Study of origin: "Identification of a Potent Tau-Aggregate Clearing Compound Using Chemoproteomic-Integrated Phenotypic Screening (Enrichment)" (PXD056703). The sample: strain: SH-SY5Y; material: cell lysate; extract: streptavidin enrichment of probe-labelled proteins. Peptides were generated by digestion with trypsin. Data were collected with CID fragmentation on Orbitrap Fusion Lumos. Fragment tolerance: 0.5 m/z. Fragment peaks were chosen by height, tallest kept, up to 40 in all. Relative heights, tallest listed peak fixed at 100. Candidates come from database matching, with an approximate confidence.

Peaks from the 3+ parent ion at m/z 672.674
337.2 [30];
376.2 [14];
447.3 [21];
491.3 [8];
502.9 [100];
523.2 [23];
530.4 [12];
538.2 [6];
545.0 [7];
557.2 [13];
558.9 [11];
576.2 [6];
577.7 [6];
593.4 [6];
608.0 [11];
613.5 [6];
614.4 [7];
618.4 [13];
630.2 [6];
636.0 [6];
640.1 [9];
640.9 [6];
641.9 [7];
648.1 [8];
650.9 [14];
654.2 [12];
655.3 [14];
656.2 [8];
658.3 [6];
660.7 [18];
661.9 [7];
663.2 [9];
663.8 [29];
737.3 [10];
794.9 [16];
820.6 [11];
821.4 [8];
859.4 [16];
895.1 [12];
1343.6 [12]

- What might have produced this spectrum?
  GAVAEDGDELRTEPEAK(tmt)
Reliability: high

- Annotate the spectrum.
  y(1)+ at 376.2 | y(2)+ at 447.3 | y(3)+ at 576.2 | y(4)++ at 337.2 | y(11)++ at 737.3 | y(12)++ at 794.9 | y(13)++ at 859.4 | y(14)++ at 895.1 | y(15)+++ at 630.2 | b(11)++ at 557.2 | b(12)++ at 608.0 | b(13)+ at 1343.6 | y(4)-H2O+ at 655.3 | y(7)++ or y(12)+++ at 530.4 | b(13)-NH3++ or b(13)-H2O++ at 663.8

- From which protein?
  DNA repair nuclease/redox regulator APEX1 (APEX1, P27695), residues 8 to 24.